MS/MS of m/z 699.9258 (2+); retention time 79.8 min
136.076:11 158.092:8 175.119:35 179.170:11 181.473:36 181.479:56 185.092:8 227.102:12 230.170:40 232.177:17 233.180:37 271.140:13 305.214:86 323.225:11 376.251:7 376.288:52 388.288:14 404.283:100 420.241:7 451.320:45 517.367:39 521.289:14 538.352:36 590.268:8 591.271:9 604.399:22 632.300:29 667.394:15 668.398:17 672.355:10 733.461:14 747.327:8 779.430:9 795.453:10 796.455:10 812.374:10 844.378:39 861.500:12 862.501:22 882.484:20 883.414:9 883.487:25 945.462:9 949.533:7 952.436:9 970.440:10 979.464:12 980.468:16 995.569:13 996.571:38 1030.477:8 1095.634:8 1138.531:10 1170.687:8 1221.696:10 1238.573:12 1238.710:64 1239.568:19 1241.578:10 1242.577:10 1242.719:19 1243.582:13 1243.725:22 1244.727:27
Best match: (tmtpro)-VLSQESK(tmtpro) (99%)
Modifications: a TMTpro tag on the N-terminus and a TMTpro tag on K7
Share of listed intensity explained: 33%
Bond coverage: 6 of 6
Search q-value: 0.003
Protein: Isovaleryl-CoA dehydrogenase, mitochondrial (Ivd, Q9JHI5)
Organism: Mus musculus
Measured neutral mass: 1397.837 Da
Termini: one end was not made by the enzyme
Residues the ladder does not order: none
Explained peaks:
m/z 305.21: intact tag
m/z 376.29: a1
m/z 404.28: b1
m/z 451.32: y1
m/z 517.37: b2
m/z 538.35: y2
m/z 604.40: b3
m/z 667.39: y3
m/z 795.45: y4
m/z 861.50: b5
m/z 882.48: y5
m/z 995.57: y6

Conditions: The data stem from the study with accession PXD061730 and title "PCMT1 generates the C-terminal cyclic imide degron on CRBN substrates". Organisms in this study: Homo sapiens and Mus musculus. Sample conditions: run type: fraction series; material: hippocampus; tmt channels: wild type and Crbn knockout mice (4 each); fraction: 10. Cleaved with trypsin. Mass spectrometer Orbitrap Eclipse, fragmentation HCD.